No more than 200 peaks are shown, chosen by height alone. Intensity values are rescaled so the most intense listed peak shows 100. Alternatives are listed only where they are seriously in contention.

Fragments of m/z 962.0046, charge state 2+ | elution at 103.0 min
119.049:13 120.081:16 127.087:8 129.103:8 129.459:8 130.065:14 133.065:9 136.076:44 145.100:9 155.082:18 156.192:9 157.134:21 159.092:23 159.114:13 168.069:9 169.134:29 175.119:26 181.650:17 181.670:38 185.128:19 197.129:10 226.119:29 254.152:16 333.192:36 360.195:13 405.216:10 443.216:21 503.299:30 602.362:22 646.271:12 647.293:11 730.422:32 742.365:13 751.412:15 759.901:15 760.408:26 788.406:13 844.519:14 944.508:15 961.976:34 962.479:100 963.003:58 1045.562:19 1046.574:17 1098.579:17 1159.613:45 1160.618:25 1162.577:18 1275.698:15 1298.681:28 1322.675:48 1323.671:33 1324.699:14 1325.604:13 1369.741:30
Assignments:
y2 +WK 333.192
y4 +GI 503.299
y5 +V 602.362
y7 +GA 730.422
y10 +DSL 1045.562
y11 +N 1159.613
y12 +Y 1322.675
y14^2 +PV 759.901
y15^2 +G 788.406
b2 +AL 185.128
b4 +YG 405.216
y1-18 129.103
a2 157.134
internal-GPV 254.152
Imm-Y 136.076
Imm-W 159.092
y14^2+i 760.408
y10+i 1046.574
y11+i 1160.618
y12+i 1323.671
Proposed peptide: ALYGPVYNDSLGAVGIWK
Match confidence: 0.99
Calculated monoisotopic mass: 1921.9938 Da | Precursor mass error: +0.4 ppm | Explained intensity: 41% | Protein match: Multidrug efflux system permease protein Rv1217c (Rv1217c, O05318) | Protein positions: 85-102 | Observed mass: 1921.995 Da | Order not shown by the fragments: A1-L2, P5-V6, D9-L11, G12-A13, G15-I16, W17-K18

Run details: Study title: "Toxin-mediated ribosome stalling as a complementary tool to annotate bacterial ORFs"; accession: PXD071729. The sample was sourced from Mycobacterium tuberculosis H37Rv. For digestion, trypsin was used. Measurements were performed with Orbitrap Eclipse as the instrument.